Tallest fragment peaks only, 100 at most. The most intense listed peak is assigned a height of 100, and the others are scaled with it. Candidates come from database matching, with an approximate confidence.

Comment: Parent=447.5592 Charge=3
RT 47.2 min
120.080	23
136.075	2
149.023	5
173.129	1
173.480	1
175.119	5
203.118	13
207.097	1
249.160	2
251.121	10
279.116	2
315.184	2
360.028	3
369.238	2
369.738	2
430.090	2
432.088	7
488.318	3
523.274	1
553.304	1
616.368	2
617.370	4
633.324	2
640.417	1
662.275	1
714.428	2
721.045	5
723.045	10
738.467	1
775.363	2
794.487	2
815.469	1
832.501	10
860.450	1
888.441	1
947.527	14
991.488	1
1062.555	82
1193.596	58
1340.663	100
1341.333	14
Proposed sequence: FMDDTSRSIIR (near certain, 99%)
Mods: none
Monoisotopic mass: 1339.6554 Da
Precursor error: +0.3 ppm
Cleavages seen: 6 of 10
Source protein: Small ribosomal subunit protein eS28 (RPS28, P62857)
Residues: 34-44
Protein's organism: Homo sapiens
Order not shown by the fragments: T5-R7, S8-I10
Assigned peaks: 120.080 immonium F, 175.119 y_1, 251.121 a_2, 279.116 b_2, 488.318 y_4, 714.428 y_6-NH3, 815.469 y_7-NH3, 832.501 y_7, 947.527 y_8, 1062.555 y_9, 1193.596 y_10, 1340.663 precursor

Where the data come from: Sample species: Homo sapiens. Conditions of this sample: run type: fraction series; strain: SK-N-MC expressing HLA-A*02:01; material: cells; health: Ewing sarcoma; treatment: untreated; extract: HLA class I peptides (bb7.2 immunoprecipitation); fraction: 7. Protease digestion: not performed. Acquisition instrument: Orbitrap Fusion.